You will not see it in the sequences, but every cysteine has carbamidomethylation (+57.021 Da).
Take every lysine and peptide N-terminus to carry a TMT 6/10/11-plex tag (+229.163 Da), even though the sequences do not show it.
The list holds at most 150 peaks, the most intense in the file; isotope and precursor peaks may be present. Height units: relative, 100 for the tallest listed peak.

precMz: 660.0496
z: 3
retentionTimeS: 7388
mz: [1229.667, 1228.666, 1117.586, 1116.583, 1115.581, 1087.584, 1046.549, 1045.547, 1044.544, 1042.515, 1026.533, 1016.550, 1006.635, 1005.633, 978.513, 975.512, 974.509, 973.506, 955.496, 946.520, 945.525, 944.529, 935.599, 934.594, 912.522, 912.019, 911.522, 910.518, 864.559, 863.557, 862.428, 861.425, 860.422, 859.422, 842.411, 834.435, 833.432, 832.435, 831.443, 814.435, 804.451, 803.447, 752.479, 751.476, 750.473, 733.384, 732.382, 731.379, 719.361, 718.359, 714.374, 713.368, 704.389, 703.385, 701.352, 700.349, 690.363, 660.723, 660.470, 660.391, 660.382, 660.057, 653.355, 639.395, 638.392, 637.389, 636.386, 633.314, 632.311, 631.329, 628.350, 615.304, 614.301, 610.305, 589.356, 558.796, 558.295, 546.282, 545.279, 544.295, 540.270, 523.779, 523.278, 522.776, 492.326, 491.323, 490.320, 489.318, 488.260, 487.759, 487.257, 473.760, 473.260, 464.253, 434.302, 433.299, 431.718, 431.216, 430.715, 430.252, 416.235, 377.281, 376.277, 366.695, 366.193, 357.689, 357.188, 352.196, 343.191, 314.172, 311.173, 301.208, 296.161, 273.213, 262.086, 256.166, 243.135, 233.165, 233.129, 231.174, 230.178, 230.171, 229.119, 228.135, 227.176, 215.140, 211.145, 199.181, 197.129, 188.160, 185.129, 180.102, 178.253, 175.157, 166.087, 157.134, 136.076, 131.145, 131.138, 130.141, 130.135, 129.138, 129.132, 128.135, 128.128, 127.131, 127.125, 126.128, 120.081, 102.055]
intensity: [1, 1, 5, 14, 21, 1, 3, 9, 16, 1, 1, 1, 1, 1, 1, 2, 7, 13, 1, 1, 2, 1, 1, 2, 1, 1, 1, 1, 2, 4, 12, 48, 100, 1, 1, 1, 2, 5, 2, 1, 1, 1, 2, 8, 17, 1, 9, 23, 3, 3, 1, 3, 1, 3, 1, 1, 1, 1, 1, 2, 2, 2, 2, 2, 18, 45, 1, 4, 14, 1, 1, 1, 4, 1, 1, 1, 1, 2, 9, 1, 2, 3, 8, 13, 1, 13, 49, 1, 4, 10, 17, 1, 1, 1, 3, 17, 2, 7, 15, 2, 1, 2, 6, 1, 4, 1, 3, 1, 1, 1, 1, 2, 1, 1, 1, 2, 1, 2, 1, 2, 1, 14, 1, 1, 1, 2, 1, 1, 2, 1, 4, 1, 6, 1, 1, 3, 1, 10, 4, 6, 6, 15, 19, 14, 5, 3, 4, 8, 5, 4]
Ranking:
* AEDSVEIAAILFGGK: confident, 99%
Elemental formula: C84[13C]8H150N18[15N]2O27
Calculated mass: 1977.1188 Da
Error: +4.1 ppm
Cleavages seen: 14 of 14
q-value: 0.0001
Source protein: Glycine betaine methyltransferase (mtgB, Q24SP7)
Observed mass: 1977.127 Da
Order taken from the database: none
Identified fragments: y1 at 376.28, y2 at 433.30, y3 at 490.32, y4 at 637.39, y5 at 750.47, y6 at 863.56, y7 at 934.59, y8 at 1005.63, b1 at 301.21, b2 at 430.25, b3 at 545.28, b4 at 632.31, b5 at 731.38, b6 at 860.42, b7 at 973.51, b8 at 1044.54, b9 at 1115.58, b10 at 1228.67, b4-H2O at 614.30, b5-H2O at 713.37, b6-H2O at 842.41, b7-H2O at 955.50, b8-H2O at 1026.53, a1 at 273.21, a5 at 703.39, a8 at 1016.55, a9 at 1087.58, int(IA-CO) at 157.13, int(IA) at 185.13, int(IL-CO) at 199.18, int(EI-CO) at 215.14, int(IL) at 227.18, int(VE) at 229.12, int(EI) at 243.14, int(IAA) at 256.17, int(EIA-H2O) at 296.16, int(EIA) at 314.17, imm E at 102.06, imm F at 120.08, intact tag at 230.17, tag reporter at 126.13, tag reporter at 127.13, tag reporter at 127.13, tag reporter at 128.13, tag reporter at 128.14, tag reporter at 129.13, tag reporter at 129.14, tag reporter at 130.14, tag reporter at 130.14, tag reporter at 131.14, tag reporter at 131.15, intact tag 13C at 231.17, y1 13C at 377.28, y2 13C at 434.30, y3 13C at 491.32, y3 13C2 at 492.33, b3 13C at 546.28, b4-H2O 13C at 615.30, b4 13C at 633.31, y4 13C at 638.39, y4 13C2 at 639.40, a5 13C at 704.39, b5-H2O 13C at 714.37, b5 13C at 732.38, b5 13C2 at 733.38, y5 13C at 751.48, y5 13C2 at 752.48, b6 13C at 861.43, b6 13C2 at 862.43, y6 13C at 864.56, y7 13C at 935.60, b7 13C at 974.51, b7 13C2 at 975.51, b8 13C at 1045.55, b8 13C2 at 1046.55, b9 13C at 1116.58, b9 13C2 at 1117.59, b10 13C at 1229.67

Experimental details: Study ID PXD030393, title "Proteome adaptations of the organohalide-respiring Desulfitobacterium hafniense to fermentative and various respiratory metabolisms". Sample species: Desulfitobacterium hafniense DCB-2. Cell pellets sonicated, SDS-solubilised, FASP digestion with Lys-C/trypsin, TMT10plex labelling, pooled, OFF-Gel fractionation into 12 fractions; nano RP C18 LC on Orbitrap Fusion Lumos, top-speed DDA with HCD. The sample: strain: DCB-2; material: cells; extract: OFF-Gel peptide fraction; fraction: 01. Proteins were proteolysed with trypsin. Instrument and fragmentation method: Orbitrap Fusion Lumos, HCD.